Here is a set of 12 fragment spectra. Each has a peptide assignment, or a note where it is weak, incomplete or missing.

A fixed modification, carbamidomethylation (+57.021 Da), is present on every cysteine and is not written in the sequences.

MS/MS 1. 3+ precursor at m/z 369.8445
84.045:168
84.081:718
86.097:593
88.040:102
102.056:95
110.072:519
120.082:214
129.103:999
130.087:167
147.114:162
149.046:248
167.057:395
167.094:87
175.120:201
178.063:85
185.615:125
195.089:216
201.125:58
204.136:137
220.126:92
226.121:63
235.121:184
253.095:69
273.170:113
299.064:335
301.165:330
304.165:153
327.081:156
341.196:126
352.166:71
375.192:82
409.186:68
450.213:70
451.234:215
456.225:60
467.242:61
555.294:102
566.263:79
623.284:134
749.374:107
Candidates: none found

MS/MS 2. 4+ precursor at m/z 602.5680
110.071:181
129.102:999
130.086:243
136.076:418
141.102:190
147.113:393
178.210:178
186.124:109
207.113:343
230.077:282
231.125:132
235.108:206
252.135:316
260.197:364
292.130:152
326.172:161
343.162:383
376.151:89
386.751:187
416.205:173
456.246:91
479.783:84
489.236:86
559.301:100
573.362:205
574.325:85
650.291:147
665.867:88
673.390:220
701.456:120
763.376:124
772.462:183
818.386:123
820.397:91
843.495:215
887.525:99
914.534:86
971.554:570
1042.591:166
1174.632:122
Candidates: unassigned

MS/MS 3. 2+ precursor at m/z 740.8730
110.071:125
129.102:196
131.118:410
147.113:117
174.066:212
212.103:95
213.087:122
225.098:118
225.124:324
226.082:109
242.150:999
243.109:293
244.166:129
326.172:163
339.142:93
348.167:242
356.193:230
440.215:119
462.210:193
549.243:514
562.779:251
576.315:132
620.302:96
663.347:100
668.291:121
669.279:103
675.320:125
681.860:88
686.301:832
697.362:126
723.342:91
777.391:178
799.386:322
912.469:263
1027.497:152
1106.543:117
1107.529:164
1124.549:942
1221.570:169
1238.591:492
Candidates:
* QNLNSIQIQT[+79.9663]IK selected as M+1 [tentative]
* QNLN[+0.9840]SIQIQT[+79.9663]IK [doubtful]
* QNLNSIQ[+0.9840]IQT[+79.9663]IK [doubtful]
Matched peaks (top candidate):
mz,ion
129.10,y1-H2O
147.11,y1
225.10,b2-H2O
226.08,b2-NH3
243.11,b2
356.19,b3

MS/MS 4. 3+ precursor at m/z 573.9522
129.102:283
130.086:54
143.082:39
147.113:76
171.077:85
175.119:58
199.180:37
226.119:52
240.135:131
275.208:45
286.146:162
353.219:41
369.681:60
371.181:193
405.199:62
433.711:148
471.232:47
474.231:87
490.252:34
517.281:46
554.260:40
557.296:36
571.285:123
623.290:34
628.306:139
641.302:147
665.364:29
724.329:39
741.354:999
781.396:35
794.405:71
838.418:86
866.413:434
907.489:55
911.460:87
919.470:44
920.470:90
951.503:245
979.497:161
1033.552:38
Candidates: no confident match

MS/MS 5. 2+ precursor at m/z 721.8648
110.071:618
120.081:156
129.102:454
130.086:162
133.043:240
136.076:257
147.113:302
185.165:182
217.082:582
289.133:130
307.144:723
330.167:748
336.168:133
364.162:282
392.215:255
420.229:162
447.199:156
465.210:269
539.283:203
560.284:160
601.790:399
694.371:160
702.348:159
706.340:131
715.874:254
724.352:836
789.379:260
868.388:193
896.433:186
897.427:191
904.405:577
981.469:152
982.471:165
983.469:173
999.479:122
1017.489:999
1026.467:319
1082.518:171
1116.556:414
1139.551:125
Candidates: unassigned

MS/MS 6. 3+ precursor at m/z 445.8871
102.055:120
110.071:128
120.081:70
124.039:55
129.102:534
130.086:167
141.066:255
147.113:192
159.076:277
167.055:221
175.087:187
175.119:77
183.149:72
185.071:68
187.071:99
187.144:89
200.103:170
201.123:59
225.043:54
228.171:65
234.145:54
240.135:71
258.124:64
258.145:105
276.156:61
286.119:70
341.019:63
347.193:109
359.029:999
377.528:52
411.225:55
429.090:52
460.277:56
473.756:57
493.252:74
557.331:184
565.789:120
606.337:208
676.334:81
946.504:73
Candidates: unassigned

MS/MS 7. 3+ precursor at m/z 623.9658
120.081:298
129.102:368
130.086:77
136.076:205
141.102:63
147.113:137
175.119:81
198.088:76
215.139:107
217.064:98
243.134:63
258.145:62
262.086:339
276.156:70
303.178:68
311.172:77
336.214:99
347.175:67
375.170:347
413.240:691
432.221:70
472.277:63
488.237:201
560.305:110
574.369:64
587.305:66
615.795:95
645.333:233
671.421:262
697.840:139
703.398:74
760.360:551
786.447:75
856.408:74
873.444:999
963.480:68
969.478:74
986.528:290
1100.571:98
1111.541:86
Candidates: no peptide assigned

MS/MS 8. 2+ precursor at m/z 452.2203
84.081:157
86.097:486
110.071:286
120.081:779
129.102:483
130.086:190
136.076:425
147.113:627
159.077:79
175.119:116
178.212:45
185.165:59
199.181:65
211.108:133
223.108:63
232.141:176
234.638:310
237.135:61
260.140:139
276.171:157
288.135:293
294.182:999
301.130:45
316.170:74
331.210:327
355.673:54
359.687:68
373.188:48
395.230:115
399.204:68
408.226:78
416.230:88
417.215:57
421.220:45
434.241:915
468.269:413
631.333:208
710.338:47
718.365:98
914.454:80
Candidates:
* KNVS[+79.9663]TFK [fairly confident]
* KNVST[+79.9663]FK [doubtful]
Matched peaks (top candidate):
mz,ion
84.08,Imm-K-NH3
120.08,Imm-F
129.10,y1-H2O
130.09,y1-NH3
147.11,y1
276.17,y2-H2O
294.18,y2
395.23,y3

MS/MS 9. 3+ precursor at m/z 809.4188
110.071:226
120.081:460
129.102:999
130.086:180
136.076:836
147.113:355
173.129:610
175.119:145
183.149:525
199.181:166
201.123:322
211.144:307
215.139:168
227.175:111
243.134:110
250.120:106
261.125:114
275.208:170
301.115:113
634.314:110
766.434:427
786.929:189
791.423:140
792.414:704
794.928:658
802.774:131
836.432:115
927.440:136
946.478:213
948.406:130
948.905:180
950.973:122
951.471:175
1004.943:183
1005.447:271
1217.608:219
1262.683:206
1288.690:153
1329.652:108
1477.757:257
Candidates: not identified

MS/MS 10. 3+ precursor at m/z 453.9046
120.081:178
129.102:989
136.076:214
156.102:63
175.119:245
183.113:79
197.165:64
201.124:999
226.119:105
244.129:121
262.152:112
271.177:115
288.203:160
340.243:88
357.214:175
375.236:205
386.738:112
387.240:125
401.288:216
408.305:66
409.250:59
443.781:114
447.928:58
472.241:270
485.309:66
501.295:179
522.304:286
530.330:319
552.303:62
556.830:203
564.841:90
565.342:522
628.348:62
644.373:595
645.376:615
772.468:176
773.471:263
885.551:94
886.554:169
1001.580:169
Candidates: unknown

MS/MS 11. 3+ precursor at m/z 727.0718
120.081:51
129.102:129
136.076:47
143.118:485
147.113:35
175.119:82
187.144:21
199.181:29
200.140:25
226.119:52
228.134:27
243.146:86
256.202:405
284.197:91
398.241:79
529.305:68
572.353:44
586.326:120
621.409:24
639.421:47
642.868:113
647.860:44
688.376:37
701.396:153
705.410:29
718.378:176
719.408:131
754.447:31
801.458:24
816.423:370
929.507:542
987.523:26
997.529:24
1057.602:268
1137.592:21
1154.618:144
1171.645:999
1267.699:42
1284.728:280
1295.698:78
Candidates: not identified

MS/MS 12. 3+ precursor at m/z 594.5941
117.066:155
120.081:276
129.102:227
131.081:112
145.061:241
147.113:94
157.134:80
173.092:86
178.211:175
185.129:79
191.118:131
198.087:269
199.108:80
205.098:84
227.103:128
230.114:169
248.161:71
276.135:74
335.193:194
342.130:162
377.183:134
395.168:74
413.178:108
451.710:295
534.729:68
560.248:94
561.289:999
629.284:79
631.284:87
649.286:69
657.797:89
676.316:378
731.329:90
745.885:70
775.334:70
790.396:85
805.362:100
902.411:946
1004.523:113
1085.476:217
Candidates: none found

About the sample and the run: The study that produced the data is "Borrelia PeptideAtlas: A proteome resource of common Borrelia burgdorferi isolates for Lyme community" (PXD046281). The sample was taken from Borreliella burgdorferi.